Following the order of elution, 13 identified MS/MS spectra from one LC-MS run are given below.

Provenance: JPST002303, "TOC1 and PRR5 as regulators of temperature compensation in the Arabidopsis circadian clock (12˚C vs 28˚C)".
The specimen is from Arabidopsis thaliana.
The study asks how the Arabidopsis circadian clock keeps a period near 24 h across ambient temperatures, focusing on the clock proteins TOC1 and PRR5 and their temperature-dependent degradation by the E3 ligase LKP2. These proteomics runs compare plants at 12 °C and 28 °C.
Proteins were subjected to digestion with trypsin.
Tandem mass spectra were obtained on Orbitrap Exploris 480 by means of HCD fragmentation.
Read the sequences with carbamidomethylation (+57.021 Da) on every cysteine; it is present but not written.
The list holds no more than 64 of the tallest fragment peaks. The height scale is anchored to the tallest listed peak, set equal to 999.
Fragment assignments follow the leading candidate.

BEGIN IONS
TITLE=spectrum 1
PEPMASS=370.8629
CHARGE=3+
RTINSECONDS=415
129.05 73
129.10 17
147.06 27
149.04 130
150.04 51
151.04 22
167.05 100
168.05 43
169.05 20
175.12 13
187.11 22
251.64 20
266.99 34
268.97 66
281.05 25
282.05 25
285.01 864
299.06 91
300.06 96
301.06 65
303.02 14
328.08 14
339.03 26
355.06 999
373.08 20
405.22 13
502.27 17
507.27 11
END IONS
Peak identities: 175.12 y1 +R, 405.22 y3 +MV, 502.27 y4 +P, 251.64 y4(2+), 187.11 a2
Assignment: DVKEHPMVR (90%)
Precursor error: +1.5 ppm

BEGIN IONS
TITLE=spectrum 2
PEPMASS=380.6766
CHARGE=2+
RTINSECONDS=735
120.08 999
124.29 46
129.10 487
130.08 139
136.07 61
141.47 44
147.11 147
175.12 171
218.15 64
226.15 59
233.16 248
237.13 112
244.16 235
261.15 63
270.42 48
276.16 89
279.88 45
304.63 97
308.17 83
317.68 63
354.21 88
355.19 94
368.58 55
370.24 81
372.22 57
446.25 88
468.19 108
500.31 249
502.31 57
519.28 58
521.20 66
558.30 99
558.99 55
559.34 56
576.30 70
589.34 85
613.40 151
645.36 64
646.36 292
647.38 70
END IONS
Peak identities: 147.11 y1 +K, 218.15 y2 +A, 372.22 y4 +PG, 558.30 y6 +DA, 130.08 y1-NH3, 354.21 y4-H2O, 355.19 y4-NH3
Assignment: DSDAPGAK (90%)
Precursor error: -1.6 ppm
Organism: Arabidopsis thaliana

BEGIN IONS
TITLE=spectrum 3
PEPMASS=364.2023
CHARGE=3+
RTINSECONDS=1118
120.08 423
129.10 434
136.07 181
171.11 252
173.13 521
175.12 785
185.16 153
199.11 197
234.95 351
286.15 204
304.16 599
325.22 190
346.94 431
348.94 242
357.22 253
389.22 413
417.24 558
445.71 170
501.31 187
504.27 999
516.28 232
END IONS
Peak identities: 175.12 y1 +R, 304.16 y2 +E, 417.24 y3 +L, 504.27 y4 +S, 389.22 b3 +KLM(+15.99), 286.15 y2-H2O, 325.22 b3-CH4SO, 171.11 int(PT-CO), 199.11 int(PT)
Assignment: KLM(+15.99)PTSLER (99%)
Precursor error: -0.1 ppm

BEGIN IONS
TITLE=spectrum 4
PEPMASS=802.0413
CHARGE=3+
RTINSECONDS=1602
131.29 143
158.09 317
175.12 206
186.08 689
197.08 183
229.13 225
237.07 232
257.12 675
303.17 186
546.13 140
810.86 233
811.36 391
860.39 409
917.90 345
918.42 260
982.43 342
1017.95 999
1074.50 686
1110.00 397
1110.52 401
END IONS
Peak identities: 175.12 y1 +R, 303.17 y2 +Q, 810.86 y15(2+), 860.39 y16(2+) +V, 917.90 y17(2+) +D, 982.43 y18(2+) +E, 1017.95 y19(2+) +A, 1074.50 y20(2+) +L, 1110.00 y21(2+) +A, 186.08 b2 +NA, 257.12 b3 +A, 158.09 a2, 229.13 a3, 811.36 y15(2+) M+1
Assignment: NAALAEDVASSGRNEQSQGSEQR (90%)
Precursor error: +0.4 ppm

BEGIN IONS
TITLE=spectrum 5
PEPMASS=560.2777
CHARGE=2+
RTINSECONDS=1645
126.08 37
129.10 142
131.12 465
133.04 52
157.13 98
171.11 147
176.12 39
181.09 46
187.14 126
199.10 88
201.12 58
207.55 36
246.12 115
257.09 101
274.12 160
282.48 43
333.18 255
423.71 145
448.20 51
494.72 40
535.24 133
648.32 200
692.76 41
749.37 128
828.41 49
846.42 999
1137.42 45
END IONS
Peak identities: 333.18 y3 +GTR, 535.24 y5 +SD, 648.32 y6 +L, 749.37 y7 +T, 846.42 y8 +P, 423.71 y8(2+), 274.12 b2 +LC, 828.41 y8-H2O, 494.72 y9-H2O(2+), 246.12 a2, 171.11 int(PT-CO), 181.09 int(PT-H2O), 199.10 int(PT), 201.12 int(LS), 133.04 Imm-C(cam)
Assignment: LCPTLSDGTR (90%)
Precursor error: +1.6 ppm

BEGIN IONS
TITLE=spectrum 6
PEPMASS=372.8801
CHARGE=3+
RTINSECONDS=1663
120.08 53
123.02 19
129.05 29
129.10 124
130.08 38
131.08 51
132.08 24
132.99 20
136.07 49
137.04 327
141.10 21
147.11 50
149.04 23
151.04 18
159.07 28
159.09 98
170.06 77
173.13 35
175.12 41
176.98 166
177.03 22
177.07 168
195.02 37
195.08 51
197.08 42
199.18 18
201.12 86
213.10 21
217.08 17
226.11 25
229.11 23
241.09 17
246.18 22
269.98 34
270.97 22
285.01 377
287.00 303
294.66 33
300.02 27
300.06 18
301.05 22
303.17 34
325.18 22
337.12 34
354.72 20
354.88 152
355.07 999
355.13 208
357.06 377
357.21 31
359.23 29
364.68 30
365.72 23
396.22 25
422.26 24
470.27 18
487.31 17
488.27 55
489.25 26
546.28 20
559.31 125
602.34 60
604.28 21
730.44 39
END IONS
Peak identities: 147.11 y1 +K, 246.18 y2 +V, 487.31 y4 +LQ, 602.34 y5 +D, 730.44 y6 +K, 365.72 y6(2+), 422.26 y7(2+) +I, 159.07 b2 +GT, 129.10 y1-H2O, 130.08 y1-NH3, 357.21 y3-NH3, 131.08 a2
Assignment: GTDIKDLQVK (90%)
Precursor error: -0.1 ppm

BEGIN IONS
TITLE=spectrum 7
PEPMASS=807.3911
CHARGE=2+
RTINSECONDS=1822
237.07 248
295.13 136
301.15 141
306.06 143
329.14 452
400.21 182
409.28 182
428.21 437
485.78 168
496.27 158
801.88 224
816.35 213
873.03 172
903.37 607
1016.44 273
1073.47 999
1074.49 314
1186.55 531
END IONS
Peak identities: 816.35 y8, 903.37 y9 +S, 1016.44 y10 +I, 1073.47 y11 +G, 1186.55 y12 +I, 329.14 b4, 428.21 b5 +V, 400.21 a5
Assignment: AGAEVIGISGDDSASHK (90%)
Precursor error: -1.0 ppm

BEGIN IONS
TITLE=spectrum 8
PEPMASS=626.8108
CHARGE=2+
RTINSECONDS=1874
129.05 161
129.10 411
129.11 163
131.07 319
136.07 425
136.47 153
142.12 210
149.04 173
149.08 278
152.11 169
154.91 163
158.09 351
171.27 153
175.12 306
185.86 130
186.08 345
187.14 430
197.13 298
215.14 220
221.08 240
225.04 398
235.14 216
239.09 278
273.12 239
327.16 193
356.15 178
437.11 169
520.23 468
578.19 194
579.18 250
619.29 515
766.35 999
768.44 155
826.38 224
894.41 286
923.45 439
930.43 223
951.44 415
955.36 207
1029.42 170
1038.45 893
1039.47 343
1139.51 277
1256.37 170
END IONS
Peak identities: 175.12 y1 +R, 520.23 y4 +NAC, 619.29 y5 +V, 766.35 y6 +F, 894.41 y7 +Q, 951.44 y8 +G, 1038.45 y9 +S, 1139.51 y10 +T, 215.14 b2 +LT, 158.09 y1-NH3, 197.13 b2-H2O, 187.14 a2, 273.12 int(SGQ), 129.11 Imm-R
Assignment: LTSGQFVNACR (99%)
Precursor error: +3.2 ppm

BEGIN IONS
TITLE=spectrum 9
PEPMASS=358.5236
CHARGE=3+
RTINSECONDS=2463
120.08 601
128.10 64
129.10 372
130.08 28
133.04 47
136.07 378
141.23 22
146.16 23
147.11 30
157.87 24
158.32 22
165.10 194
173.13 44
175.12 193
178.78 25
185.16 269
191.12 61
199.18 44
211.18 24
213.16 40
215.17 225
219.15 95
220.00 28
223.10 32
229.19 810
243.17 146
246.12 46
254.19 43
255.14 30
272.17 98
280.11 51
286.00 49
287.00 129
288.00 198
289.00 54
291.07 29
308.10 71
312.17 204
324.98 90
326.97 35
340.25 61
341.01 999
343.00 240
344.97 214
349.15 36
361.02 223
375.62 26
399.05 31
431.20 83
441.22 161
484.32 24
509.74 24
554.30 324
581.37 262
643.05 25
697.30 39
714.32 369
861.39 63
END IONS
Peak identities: 175.12 y1 +R, 312.17 y2 +H, 441.22 y3 +E, 554.30 y4 +L, 714.32 y5 +C, 861.39 y6 +F, 431.20 y6(2+), 213.16 b2 +LV, 697.30 y5-NH3, 349.15 y5-NH3(2+), 185.16 a2, 120.08 Imm-F, 133.04 Imm-C(cam)
Assignment: LVFCLEHR (99%)
Precursor error: +0.2 ppm

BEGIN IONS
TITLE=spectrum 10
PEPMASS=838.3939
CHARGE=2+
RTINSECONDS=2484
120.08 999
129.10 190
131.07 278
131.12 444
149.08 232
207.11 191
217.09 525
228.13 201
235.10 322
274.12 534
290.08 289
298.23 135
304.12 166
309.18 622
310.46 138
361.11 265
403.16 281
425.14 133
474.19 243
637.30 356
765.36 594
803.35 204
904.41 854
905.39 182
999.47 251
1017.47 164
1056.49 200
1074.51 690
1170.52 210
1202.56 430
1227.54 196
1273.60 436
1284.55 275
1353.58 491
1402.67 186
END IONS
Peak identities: 803.35 y7, 904.41 y8 +T, 1017.47 y9 +I, 1074.51 y10 +G, 1202.56 y11 +Q, 1273.60 y12 +A, 637.30 y12(2+), 274.12 b2 +LC, 403.16 b3 +E, 474.19 b4 +A, 999.47 y9-H2O, 1056.49 y10-H2O, 361.11 int(CEA)
Assignment: LCEAQGITYTYGSGR (90%)
Precursor error: +3.6 ppm

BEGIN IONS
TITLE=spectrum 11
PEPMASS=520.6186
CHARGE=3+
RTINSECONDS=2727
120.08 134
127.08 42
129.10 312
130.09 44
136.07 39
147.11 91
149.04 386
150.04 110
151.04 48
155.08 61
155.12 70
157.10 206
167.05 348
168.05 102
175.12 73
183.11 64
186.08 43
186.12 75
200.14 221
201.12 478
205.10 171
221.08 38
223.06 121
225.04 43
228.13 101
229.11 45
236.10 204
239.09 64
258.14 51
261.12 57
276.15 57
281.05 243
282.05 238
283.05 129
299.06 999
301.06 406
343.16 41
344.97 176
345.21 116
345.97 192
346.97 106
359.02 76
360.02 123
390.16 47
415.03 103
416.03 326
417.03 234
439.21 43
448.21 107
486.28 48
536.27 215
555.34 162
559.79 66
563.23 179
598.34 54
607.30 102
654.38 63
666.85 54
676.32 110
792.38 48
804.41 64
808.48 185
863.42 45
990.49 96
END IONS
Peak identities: 147.11 y1 +K, 276.15 y2 +E, 439.21 y3 +Y, 536.27 y4 +P, 607.30 y5 +A, 792.38 y7 +GQ, 863.42 y8 +A, 666.85 y12(2+), 228.13 b2 +NL, 598.34 b5 +IKE, 129.10 y1-H2O, 130.09 y1-NH3, 258.14 y2-H2O, 200.14 a2, 136.07 Imm-Y
Assignment: NLIKEVAGQAPYEK (90%)
Precursor error: -1.0 ppm

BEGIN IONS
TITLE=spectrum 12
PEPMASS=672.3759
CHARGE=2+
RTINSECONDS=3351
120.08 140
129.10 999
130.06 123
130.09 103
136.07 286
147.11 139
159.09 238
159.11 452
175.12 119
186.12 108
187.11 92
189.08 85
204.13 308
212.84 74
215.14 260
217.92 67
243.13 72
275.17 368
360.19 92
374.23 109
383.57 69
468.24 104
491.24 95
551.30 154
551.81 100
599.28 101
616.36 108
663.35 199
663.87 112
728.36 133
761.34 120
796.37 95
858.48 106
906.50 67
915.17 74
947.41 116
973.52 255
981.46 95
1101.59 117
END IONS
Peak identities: 147.11 y1 +K, 204.13 y2 +G, 275.17 y3 +A, 374.23 y4 +V, 616.36 y6 +LE, 858.48 y8 +EI, 973.52 y9 +D, 1101.59 y10 +K, 551.30 y10(2+), 243.13 b2 +EL, 728.36 b6, 129.10 y1-H2O, 130.09 y1-NH3, 186.12 y2-H2O, 187.11 y2-NH3, 468.24 b4-H2O, 215.14 a2, 663.35 precursor-H2O(2+)
Assignment: ELKDEILEVAGK (99%)
Precursor error: +2.1 ppm

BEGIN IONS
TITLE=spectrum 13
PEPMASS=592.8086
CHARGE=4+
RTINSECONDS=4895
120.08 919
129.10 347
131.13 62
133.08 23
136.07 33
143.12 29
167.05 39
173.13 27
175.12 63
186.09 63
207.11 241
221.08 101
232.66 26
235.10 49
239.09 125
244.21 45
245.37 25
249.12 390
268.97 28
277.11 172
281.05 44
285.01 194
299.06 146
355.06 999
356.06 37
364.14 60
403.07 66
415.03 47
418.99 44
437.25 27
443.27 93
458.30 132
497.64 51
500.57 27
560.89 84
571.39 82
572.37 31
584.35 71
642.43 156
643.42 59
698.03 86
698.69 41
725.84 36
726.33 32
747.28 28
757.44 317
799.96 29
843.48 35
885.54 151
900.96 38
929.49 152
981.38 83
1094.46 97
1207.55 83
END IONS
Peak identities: 175.12 y1 +R, 458.30 y4 +LAV, 571.39 y5 +I, 642.43 y6 +A, 757.44 y7 +D, 885.54 y8 +K, 443.27 y8(2+), 799.96 y14(2+), 843.48 y15(2+) +S, 900.96 y16(2+) +D, 929.49 y17(2+) +G, 698.03 y19(3+) +SF, 277.11 b2 +FE, 364.14 b3 +S, 249.12 a2, 120.08 Imm-F
Assignment: FESFGDSSREDLIKDAILAVR (90%)
Precursor error: -0.7 ppm